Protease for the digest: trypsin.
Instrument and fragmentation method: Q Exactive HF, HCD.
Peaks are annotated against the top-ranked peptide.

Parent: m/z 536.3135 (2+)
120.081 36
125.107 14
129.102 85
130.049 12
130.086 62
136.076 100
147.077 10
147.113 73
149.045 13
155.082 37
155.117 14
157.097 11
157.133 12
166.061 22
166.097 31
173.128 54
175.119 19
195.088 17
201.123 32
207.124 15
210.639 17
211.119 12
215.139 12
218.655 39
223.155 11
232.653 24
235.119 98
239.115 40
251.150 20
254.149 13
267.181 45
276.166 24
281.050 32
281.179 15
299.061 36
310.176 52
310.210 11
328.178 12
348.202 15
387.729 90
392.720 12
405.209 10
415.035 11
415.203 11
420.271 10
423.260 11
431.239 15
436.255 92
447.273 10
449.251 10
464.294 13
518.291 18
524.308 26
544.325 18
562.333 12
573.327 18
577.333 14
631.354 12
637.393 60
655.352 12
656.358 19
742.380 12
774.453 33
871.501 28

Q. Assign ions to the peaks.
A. 129.102 = y1-H2O; 130.086 = y1-NH3; 136.076 = imm Y; 147.113 = y1; 173.128 = a2; 201.123 = b2; 207.124 = internal-PH-CO; 215.139 = internal-LT; 223.155 = internal-HL-CO; 235.119 = internal-PH; 251.150 = internal-HL; 310.176 = y2; 348.202 = internal-PHL; 387.729 = y6^2; 423.260 = y3; 436.255 = y7^2; 449.251 = internal-PHLT; 524.308 = y4; 562.333 = internal-PHLTI; 631.354 = b6-H2O; 637.393 = y5; 774.453 = y6; 871.501 = y7

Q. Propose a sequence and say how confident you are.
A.
1. LSPHLTIYK - 0.99

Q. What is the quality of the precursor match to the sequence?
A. Theory gives m/z 536.3135; the error is then 0.0 ppm.

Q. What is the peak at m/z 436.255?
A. The ion observed at m/z 436.255 is y7^2. It represents the last 7 residues (PHLTIYK), charge 2+.

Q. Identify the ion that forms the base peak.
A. m/z 136.076, ion imm Y, the immonium ion of tyrosine.

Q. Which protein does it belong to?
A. Succinate dehydrogenase cytochrome b560 subunit, mitochondrial (Sdhc, Q9CZB0), residues 52 to 60.